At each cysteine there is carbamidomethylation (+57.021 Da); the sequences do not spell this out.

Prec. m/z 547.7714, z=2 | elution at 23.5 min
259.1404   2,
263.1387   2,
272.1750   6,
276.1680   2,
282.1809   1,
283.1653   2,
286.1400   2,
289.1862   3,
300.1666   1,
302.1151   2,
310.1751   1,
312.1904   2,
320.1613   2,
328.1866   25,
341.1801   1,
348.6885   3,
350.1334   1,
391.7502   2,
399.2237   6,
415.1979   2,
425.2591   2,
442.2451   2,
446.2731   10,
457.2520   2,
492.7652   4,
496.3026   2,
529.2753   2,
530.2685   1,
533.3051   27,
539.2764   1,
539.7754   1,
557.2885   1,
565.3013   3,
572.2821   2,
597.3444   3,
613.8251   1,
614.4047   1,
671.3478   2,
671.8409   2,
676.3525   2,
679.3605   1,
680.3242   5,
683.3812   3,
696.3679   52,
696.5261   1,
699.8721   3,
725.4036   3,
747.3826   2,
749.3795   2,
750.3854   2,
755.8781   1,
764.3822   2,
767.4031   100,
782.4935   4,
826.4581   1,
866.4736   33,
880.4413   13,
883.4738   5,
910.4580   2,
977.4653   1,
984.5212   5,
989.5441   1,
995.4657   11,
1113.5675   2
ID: VDLSDFEAAK
Conf.: very high, 99%
Modified residues: none
Molecular formula: C48H75N11O18
Mass error: -0.8 ppm
Bond coverage: 6 of 9
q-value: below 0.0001
Source protein: ATP-dependent zinc metalloprotease FtsH (ftsH, Q1D491)
Organism: Myxococcus xanthus
Fragment matches:
259.1404   2 = unassigned,
263.1387   2 = unassigned,
272.1750   6 = unassigned,
276.1680   2 = unassigned,
282.1809   1 = unassigned,
283.1653   2 = unassigned,
286.1400   2 = unassigned,
289.1862   3 = y3,
300.1666   1 = unassigned,
302.1151   2 = unassigned,
310.1751   1 = b3-H2O,
312.1904   2 = unassigned,
320.1613   2 = unassigned,
328.1866   25 = b3,
341.1801   1 = unassigned,
348.6885   3 = unassigned,
350.1334   1 = unassigned,
391.7502   2 = unassigned,
399.2237   6 = unassigned,
415.1979   2 = unassigned,
425.2591   2 = unassigned,
442.2451   2 = unassigned,
446.2731   10 = unassigned,
457.2520   2 = unassigned,
492.7652   4 = unassigned,
496.3026   2 = unassigned,
529.2753   2 = unassigned,
530.2685   1 = unassigned,
533.3051   27 = unassigned,
539.2764   1 = unassigned,
539.7754   1 = unassigned,
557.2885   1 = unassigned,
565.3013   3 = y5,
572.2821   2 = unassigned,
597.3444   3 = unassigned,
613.8251   1 = unassigned,
614.4047   1 = unassigned,
671.3478   2 = unassigned,
671.8409   2 = unassigned,
676.3525   2 = unassigned,
679.3605   1 = unassigned,
680.3242   5 = y6,
683.3812   3 = unassigned,
696.3679   52 = unassigned,
696.5261   1 = unassigned,
699.8721   3 = unassigned,
725.4036   3 = unassigned,
747.3826   2 = unassigned,
749.3795   2 = unassigned,
750.3854   2 = unassigned,
755.8781   1 = unassigned,
764.3822   2 = unassigned,
767.4031   100 = unassigned,
782.4935   4 = unassigned,
826.4581   1 = unassigned,
866.4736   33 = unassigned,
880.4413   13 = y8,
883.4738   5 = unassigned,
910.4580   2 = unassigned,
977.4653   1 = y9-H2O,
984.5212   5 = unassigned,
989.5441   1 = unassigned,
995.4657   11 = y9,
1113.5675   2 = unassigned

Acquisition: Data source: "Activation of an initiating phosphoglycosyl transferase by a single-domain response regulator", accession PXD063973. Sample from Myxococcus xanthus DK 1622. Experimental condition: strain: DK1622 background; material: cells. The sample was digested using trypsin. Run on Orbitrap Exploris 480, fragmented with HCD.